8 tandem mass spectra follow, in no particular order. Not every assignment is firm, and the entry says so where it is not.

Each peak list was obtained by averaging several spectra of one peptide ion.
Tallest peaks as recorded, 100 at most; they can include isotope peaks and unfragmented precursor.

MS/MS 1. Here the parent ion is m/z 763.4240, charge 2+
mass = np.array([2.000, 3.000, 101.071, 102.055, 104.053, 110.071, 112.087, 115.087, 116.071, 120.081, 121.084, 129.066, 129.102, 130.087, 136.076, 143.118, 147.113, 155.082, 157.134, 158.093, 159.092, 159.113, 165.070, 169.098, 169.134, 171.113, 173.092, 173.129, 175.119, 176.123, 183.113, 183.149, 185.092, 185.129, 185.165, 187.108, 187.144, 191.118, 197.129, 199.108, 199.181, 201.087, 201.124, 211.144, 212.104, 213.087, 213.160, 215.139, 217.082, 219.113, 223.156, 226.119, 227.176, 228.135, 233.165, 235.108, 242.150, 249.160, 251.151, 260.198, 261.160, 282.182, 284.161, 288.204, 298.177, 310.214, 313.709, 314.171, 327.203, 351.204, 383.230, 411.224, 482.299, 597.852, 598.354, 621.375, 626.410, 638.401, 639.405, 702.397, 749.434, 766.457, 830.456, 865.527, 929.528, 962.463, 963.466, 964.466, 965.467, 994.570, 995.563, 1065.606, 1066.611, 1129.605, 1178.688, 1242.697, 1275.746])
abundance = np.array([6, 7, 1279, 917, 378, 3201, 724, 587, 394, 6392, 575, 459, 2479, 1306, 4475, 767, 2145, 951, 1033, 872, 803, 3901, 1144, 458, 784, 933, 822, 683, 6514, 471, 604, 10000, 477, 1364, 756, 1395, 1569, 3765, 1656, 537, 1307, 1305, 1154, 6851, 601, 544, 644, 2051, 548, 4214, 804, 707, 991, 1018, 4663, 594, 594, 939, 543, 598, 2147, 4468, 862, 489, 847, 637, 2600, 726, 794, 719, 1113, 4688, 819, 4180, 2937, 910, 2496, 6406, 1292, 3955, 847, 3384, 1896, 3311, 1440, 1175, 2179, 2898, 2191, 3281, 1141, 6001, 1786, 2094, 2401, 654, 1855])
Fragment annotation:
101.071	immonium Q
102.055	immonium E
104.053	immonium M
112.087	immonium R-17
158.093	y_1-17
159.113	a_2
169.098	b_2-18
175.119	y_1
176.123	y_1+i
187.108	b_2
284.161	b_3
288.204	y_2
638.401	y_6-64
639.405	y_6-64+i
702.397	y_6
766.457	y_7-64
830.456	y_7
865.527	y_8-64
929.528	y_8
994.570	y_9-64
995.563	y_9-64+i
1065.606	y_10-64
1066.611	y_10-64+i
1129.605	y_10
1178.688	y_11-64
1242.697	y_11
1275.746	y_12-64
Top candidate: SVPLAEVQPGM(ox)LLR
Confidence in the match: fairly confident
Calculated monoisotopic mass: 1524.8334 Da | Protein match: Copper-exporting P-type ATPase (copA, Q59385) | Species: Escherichia coli

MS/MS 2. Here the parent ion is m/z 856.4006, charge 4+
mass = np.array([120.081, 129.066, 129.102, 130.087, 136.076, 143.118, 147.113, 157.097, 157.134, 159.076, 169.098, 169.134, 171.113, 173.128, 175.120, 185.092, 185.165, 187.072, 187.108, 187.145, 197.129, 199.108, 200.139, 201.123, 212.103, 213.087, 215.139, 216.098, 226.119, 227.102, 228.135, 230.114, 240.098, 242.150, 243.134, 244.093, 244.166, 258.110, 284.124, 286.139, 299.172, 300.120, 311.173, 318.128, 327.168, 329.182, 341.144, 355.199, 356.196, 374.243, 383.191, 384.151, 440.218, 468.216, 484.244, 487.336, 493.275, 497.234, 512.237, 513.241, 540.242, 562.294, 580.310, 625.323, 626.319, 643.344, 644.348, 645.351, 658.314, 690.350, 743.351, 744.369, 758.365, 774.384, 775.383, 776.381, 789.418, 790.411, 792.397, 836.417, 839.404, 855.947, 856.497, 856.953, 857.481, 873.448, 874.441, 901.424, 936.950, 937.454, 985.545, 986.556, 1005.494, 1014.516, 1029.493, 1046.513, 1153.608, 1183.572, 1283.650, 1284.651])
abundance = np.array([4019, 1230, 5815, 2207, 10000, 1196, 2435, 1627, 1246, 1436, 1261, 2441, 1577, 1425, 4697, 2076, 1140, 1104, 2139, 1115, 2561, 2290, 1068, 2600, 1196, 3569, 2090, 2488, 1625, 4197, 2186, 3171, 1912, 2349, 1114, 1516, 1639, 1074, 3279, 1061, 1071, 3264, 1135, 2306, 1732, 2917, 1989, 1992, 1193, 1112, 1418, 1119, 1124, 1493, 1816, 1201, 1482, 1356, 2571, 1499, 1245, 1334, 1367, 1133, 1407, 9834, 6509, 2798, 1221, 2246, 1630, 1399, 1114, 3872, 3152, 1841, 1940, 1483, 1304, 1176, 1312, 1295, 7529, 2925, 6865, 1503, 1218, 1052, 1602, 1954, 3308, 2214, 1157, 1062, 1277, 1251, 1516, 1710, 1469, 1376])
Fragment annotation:
175.120	y_1
212.103	b_2-18
213.087	b_2-17
230.114	b_2
244.166	y_4^2
311.173	b_3-18
329.182	b_3
374.243	y_3
487.336	y_4
936.950	y_17^2
937.454	y_17^2+i
1029.493	y_9-17
1046.513	y_9
1183.572	y_10
Top candidate: TQVMTM(ox)GGMVEQQLSDAITAMHNQDSDLAKR
Confidence in the match: doubtful
Lower-ranked matches: TQVMTMGGM(ox)VEQQLSDAITAMHNQDSDLAKR (doubtful); TQVM(ox)TMGGMVEQQLSDAITAMHNQDSDLAKR (doubtful); TQVMTMGGMVEQQLSDAITAM(ox)HNQDSDLAKR (doubtful)
The doubt is over which residue is modified.
Protein match: Phosphate-specific transport system accessory protein PhoU (phoU, P0A9K7) | Species: Escherichia coli

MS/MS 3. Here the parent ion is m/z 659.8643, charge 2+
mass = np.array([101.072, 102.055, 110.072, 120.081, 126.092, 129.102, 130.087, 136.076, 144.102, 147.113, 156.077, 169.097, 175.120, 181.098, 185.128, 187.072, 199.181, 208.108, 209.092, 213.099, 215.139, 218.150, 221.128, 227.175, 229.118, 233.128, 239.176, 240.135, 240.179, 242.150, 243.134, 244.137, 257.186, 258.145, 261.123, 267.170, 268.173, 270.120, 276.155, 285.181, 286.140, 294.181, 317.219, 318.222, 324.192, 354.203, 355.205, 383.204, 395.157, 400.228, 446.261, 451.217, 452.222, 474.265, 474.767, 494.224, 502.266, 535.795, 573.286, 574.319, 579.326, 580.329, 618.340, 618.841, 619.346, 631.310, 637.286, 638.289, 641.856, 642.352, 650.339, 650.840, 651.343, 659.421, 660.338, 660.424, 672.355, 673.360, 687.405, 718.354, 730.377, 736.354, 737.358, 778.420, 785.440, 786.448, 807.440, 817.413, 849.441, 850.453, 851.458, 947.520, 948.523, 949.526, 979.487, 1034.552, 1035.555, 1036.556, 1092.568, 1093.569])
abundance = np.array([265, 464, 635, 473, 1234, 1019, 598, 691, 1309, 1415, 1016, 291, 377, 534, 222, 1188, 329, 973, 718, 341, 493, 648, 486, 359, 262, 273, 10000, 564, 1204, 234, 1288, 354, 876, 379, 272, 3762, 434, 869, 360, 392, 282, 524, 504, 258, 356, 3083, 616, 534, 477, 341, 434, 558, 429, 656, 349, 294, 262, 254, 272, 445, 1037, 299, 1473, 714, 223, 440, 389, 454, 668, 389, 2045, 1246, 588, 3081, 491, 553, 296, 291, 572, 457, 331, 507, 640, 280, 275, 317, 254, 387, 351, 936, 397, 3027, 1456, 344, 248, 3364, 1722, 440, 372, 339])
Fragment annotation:
101.072	immonium Q
129.102	y_1-18
130.087	y_1-17
147.113	y_1
240.135	b_3-18
258.145	b_3
446.261	y_4
Top candidate: TGVTVQSSLDAIK
Confidence in the match: fairly confident
Calculated monoisotopic mass: 1317.7140 Da

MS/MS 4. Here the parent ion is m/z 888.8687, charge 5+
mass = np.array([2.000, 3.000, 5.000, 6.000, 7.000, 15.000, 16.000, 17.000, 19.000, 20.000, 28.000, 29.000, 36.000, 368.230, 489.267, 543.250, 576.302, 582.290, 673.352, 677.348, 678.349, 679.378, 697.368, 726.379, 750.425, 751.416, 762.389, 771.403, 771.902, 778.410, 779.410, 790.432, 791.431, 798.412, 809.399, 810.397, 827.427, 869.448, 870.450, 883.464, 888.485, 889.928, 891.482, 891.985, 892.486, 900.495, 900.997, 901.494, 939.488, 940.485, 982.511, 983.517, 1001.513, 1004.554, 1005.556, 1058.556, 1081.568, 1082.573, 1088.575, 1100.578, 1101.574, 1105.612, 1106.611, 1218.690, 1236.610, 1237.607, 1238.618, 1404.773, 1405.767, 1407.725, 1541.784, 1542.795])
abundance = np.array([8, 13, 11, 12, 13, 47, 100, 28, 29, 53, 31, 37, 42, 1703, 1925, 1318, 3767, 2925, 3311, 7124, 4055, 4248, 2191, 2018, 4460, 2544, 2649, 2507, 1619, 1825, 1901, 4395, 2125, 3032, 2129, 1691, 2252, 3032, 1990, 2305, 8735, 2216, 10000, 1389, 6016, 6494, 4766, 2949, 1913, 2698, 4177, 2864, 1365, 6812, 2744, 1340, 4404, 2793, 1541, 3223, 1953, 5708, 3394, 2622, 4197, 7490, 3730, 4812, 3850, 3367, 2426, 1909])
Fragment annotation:
489.267	y_4
543.250	b_5-17
576.302	y_5
582.290	internal PANIGE
673.352	b_6
677.348	y_6
678.349	y_6+i
726.379	b_7-18
750.425	y_14-18^2
790.432	y_7
791.431	y_7+i
827.427	b_8-18
891.482	y_8
892.486	y_8+i
900.495	y_17^2
900.997	y_17^2+i
901.494	y_17^2+2i
1004.554	y_9
1005.556	y_9+i
1088.575	y_10-17
1105.612	y_10
1106.611	y_10+i
1218.690	y_11
1404.773	y_13
1405.767	y_13+i
Top candidate: TQTTQLATGGQQLN(deam)VPGISGPVAAYSVPANIGELTLTLTSEVNK
Confidence in the match: tentative
Lower-ranked matches: TQTTQLATGGQQLNVPGISGPVAAYSVPAN(deam)IGELTLTLTSEVNK (doubtful)
The doubt is over which residue is modified.
Protein match: Maltose operon periplasmic protein (malM, P03841) | Species: Escherichia coli

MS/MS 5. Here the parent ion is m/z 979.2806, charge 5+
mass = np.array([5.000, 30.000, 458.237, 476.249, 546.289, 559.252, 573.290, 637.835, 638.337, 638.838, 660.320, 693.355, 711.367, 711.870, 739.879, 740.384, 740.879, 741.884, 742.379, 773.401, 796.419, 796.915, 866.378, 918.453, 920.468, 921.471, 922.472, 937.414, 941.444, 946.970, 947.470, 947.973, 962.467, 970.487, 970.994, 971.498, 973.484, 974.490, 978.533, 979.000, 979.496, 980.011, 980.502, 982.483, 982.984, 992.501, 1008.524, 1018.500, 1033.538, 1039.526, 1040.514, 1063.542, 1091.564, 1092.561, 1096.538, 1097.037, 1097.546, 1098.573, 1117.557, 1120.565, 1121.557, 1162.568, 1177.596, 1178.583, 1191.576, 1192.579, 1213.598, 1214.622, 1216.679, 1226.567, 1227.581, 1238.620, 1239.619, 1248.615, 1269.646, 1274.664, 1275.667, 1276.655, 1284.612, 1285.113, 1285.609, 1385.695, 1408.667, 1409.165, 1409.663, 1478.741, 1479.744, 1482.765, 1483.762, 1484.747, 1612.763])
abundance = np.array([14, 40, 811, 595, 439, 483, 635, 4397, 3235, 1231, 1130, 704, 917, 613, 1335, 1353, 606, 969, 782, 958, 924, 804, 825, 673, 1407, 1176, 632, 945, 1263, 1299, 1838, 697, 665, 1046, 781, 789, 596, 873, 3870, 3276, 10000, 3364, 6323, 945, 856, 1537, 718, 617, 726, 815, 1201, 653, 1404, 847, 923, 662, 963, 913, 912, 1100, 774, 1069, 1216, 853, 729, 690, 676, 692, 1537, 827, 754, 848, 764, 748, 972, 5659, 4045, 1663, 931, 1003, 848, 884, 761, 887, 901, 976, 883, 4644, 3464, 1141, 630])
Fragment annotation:
559.252	b_6-18
573.290	y_4
637.835	y_11^2
638.337	y_11^2+i
638.838	y_11^2+2i
660.320	y_5
711.367	y_12^2
711.870	y_12^2+i
739.879	y_13^2
740.384	y_13^2+i
740.879	y_13^2+2i
773.401	y_6
796.419	y_14^2
796.915	y_14^2+i
918.453	y_16^2
920.468	y_7
921.471	y_7+i
922.472	y_7+2i
946.970	y_17^2
947.470	y_17^2+i
947.973	y_17^2+2i
973.484	y_18-18^2
982.483	y_18^2
982.984	y_18^2+i
1096.538	y_20^2
1097.037	y_20^2+i
1097.546	y_20^2+2i
1177.596	y_10
1178.583	y_10+i
1274.664	y_11
1275.667	y_11+i
1276.655	y_11+2i
1408.667	b_25^2
1409.165	b_25^2+i
1409.663	b_25^2+2i
1478.741	y_13
1479.744	y_13+i
Top candidate: TFGEAAC(cam)QQELEAFLAHRDQITALDLAGDELGFPGSLFLSHFNR
Confidence in the match: fairly confident
Calculated monoisotopic mass: 4891.3664 Da | Protein match: Adenosine deaminase (add, P22333) | Species: Escherichia coli

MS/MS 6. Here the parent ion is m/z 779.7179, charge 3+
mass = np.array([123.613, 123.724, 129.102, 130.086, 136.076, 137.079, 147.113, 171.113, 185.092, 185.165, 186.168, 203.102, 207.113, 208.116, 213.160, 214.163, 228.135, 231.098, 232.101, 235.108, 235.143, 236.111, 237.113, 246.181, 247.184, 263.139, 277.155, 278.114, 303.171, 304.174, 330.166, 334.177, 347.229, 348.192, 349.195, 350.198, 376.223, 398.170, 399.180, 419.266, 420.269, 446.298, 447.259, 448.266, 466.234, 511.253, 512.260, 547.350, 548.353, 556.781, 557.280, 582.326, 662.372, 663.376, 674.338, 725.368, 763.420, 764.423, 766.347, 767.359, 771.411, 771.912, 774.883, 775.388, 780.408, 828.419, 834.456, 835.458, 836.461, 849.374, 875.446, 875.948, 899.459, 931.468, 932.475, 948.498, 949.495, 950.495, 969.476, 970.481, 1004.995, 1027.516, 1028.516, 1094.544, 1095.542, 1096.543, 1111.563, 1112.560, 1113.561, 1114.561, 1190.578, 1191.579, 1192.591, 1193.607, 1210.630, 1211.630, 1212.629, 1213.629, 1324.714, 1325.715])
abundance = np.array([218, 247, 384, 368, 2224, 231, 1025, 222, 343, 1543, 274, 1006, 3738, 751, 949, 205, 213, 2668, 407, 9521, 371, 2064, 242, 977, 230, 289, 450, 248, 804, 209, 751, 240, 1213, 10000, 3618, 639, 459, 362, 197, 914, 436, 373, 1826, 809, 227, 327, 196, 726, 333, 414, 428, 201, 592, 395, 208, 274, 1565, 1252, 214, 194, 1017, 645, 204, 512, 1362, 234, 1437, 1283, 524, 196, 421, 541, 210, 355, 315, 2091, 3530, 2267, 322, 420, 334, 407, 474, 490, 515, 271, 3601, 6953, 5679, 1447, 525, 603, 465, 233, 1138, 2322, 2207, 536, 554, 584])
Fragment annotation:
129.102	y_1-18
130.086	y_1-17
136.076	immonium Y
137.079	immonium Y+i
147.113	y_1
203.102	a_2
231.098	b_2
232.101	b_2+i
246.181	y_2
247.184	y_2+i
330.166	b_3
774.883	y_16^2
828.419	y_8
899.459	y_9
931.468	y_19-18^2
1027.516	y_11
1028.516	y_11+i
1190.578	y_12
1191.579	y_12+i
1192.591	y_12+2i
1193.607	y_12+3i
Top candidate: TEVAGMSLTTGVYGAAGHSSVDVK
Confidence in the match: confident
Calculated monoisotopic mass: 2336.1318 Da

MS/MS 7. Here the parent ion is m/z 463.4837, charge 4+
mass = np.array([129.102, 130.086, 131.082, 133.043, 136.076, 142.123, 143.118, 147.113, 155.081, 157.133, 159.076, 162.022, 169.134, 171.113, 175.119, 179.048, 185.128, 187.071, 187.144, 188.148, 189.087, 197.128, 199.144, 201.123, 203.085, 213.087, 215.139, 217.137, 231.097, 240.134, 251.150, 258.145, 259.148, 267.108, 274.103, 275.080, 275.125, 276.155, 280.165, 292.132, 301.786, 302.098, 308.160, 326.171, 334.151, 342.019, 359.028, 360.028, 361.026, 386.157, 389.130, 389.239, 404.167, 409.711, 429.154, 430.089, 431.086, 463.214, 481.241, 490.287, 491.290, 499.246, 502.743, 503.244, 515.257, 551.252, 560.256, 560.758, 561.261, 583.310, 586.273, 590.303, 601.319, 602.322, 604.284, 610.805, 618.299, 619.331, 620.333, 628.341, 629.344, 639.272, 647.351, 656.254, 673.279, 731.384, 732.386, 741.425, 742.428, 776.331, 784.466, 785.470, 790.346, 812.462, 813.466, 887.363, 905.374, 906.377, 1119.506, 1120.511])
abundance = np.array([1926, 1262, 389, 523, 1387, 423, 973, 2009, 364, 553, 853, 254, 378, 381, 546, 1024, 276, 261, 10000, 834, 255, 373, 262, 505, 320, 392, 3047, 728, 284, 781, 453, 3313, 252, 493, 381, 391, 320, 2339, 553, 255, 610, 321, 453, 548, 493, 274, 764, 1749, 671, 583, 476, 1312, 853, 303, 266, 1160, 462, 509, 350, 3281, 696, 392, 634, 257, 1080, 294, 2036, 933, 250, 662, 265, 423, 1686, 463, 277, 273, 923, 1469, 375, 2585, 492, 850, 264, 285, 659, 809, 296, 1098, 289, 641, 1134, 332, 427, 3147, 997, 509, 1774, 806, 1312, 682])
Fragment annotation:
129.102	y_1-18
130.086	y_1-17
131.082	internal SA-28
147.113	y_1
159.076	internal SA
187.071	internal AD
187.144	a_2
188.148	a_2+i
197.128	b_2-18
201.123	internal LS
213.087	internal ET-18
215.139	b_2
231.097	internal ET
251.150	internal HL
258.145	y_2-18
259.148	y_2-18+i
267.108	internal EH
274.103	internal SAD
275.125	internal HH
276.155	y_2
302.098	internal ADD
326.171	b_3-18
386.157	internal EHH-18
389.130	internal SADD
389.239	y_3
404.167	internal EHH
409.711	b_7^2
481.241	b_4
490.287	y_4
491.290	y_4+i
502.743	b_9^2
503.244	b_9^2+i
551.252	b_10-18^2
560.256	b_10^2
560.758	b_10^2+i
561.261	b_10^2+2i
590.303	a_5
601.319	y_5-18
602.322	y_5-18+i
618.299	b_5
619.331	y_5
620.333	y_5+i
731.384	b_6
732.386	b_6+i
1119.506	b_10
1120.511	b_10+i
Top candidate: TIEHHLSADDLETLEK
Confidence in the match: confident
Calculated monoisotopic mass: 1849.9058 Da | Protein match: Regulator of ribonuclease activity B (rraB, P0AF90) | Species: Escherichia coli

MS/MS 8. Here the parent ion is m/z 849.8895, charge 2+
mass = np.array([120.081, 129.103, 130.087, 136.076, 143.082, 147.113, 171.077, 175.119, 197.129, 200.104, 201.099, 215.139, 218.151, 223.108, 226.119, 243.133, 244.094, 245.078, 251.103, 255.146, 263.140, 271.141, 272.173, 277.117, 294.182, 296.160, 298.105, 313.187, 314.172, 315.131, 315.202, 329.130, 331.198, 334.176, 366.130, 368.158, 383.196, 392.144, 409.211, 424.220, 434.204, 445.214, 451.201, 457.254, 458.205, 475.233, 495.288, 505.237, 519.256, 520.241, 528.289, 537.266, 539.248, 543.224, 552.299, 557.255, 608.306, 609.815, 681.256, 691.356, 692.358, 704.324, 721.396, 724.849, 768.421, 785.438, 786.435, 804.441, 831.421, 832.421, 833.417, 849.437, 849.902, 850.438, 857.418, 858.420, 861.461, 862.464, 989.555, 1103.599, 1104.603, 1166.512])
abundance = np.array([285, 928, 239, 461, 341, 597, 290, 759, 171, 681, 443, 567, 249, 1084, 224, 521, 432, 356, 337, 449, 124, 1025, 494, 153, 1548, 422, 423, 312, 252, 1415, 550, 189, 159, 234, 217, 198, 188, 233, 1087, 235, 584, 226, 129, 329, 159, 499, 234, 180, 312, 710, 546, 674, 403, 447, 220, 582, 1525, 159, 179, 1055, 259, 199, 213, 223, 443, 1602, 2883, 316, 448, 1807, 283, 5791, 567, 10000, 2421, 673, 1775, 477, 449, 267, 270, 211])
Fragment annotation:
136.076	immonium Y
175.119	y_1
223.108	a_2
251.103	b_2
255.146	y_2-17
272.173	y_2
334.176	internal GIY
366.130	b_3
457.254	y_4
495.288	y_9^2
528.289	y_5
552.299	y_10^2
609.815	y_11^2
691.356	y_6
692.358	y_6+i
724.849	y_13^2
804.441	y_7
849.902	parent^2
861.461	y_8
862.464	y_8+i
989.555	y_9
1103.599	y_10
1104.603	y_10+i
Top candidate: SYDDN(deam)NKGIYAGQPR
Confidence in the match: fairly confident
Lower-ranked matches: SYDDNN(deam)KGIYAGQPR (doubtful)
The doubt is over which residue is modified.
Calculated monoisotopic mass: 1697.7645 Da | Protein match: Fe(3+) dicitrate transport protein FecA (fecA, P13036) | Species: Escherichia coli

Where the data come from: Sample organism: Escherichia coli. Peptides were fragmented with HCD.